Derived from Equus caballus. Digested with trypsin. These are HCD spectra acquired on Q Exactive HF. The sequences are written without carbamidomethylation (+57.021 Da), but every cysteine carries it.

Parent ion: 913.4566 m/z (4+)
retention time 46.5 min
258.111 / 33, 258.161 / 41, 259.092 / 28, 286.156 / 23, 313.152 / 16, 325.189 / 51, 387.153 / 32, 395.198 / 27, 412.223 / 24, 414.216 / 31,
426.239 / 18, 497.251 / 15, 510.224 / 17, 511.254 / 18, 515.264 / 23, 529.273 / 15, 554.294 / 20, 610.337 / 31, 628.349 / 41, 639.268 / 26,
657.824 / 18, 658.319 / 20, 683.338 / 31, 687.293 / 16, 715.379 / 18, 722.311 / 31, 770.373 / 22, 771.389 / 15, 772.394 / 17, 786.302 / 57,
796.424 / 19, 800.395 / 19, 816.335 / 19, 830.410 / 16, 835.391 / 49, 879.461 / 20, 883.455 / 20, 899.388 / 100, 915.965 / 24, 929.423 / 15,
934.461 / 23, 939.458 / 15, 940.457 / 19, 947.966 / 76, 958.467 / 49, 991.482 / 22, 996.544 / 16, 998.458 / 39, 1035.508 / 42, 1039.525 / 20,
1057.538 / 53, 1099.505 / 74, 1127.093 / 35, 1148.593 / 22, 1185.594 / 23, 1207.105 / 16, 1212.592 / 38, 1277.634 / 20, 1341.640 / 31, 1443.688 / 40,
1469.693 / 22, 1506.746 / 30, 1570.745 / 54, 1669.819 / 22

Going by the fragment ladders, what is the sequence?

The 4+ precursor at m/z 913.4566 corresponds to a neutral mass of 3649.797 Da.

y fragments, read from the C-terminus, starting with one water and one proton (19.018):
y ion 395.198: +376.180 = residues left unassigned
y ion 510.224: +115.026 = D
y ion 639.268: +129.044 = E
y ion 786.302: +147.034 = M(+15.99)
y ion 899.388: +113.086 = L/I
y ion 998.458: +99.070 = V
y ion 1099.505: +101.047 = T
y ion 1212.592: +113.087 = L/I
y ion 1341.640: +129.048 = E
y ion 1469.693: +128.053 = Q
y ion 1570.745: +101.052 = T
Taking the last y ion from MH+ leaves 2080.06 = residues left unassigned

b series, N-terminal end first, starting from the mass of a proton (1.007):
b2 286.156: +285.149 = a gap that could be E + R, or V + W
b3 414.216: +128.060 = Q
b4 515.264: +101.048 = T
b5 628.349: +113.085 = L/I
b6 715.379: +87.030 = S
b7 830.410: +115.031 = D
b8 958.467: +128.057 = Q
b9 1057.538: +99.071 = V
b10 1185.594: +128.056 = Q
b12 1443.688: +258.094 = a gap consistent with E + E

Given the precursor mass, the b ion at 1443.688 and the y ion at 1570.745 break bonds that are 637.38 apart: residues left unassigned

Sequence with mass gaps: {285.149}QTLSDQVQ{258.094}{637.38}TQELTVLM[Oxidation]ED{376.180}. Each L may be isoleucine.

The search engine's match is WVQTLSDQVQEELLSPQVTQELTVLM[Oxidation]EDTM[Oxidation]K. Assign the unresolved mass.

- WV: calculated 285.148, observed 285.149
- EE: calculated 258.085, observed 258.094
- LLSPQV: calculated 637.380, observed 637.38
- TM[Oxidation]K: calculated 376.178, observed 376.180
Whole peptide: calculated 3649.774 Da, measured 3649.797.

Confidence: confident, 99%
What each peak is: 395.198: y3, 510.224: y4, 639.268: y5, 786.302: y6, 899.388: y7, 998.458: y8, 1099.505: y9, 1212.592: y10, 1341.640: y11, 1469.693: y12, 1570.745: y13, 947.966: y16++, 991.482: y17++, 286.156: b2, 414.216: b3, 515.264: b4, 628.349: b5, 715.379: b6, 830.410: b7, 958.467: b8, 1057.538: b9, 1185.594: b10, 1443.688: b12, 722.311: y6-CH4SO, 835.391: y7-CH4SO, 934.461: y8-CH4SO, 1035.508: y9-CH4SO, 1148.593: y10-CH4SO, 1277.634: y11-CH4SO, 1506.746: y13-CH4SO, 915.965: y16-CH4SO++, 939.458: y16-NH3++, 497.251: b4-H2O, 610.337: b5-H2O, 940.457: b8-H2O, 1039.525: b9-H2O, 258.161: a2, 258.111: int QE, 259.092: int EE, 313.152: int SPQ, 325.189: int PQV, 387.153: int QEE, 412.223: int SPQV, 426.239: int LSPQ, 554.294: int PQVTQ, 683.338: int PQVTQE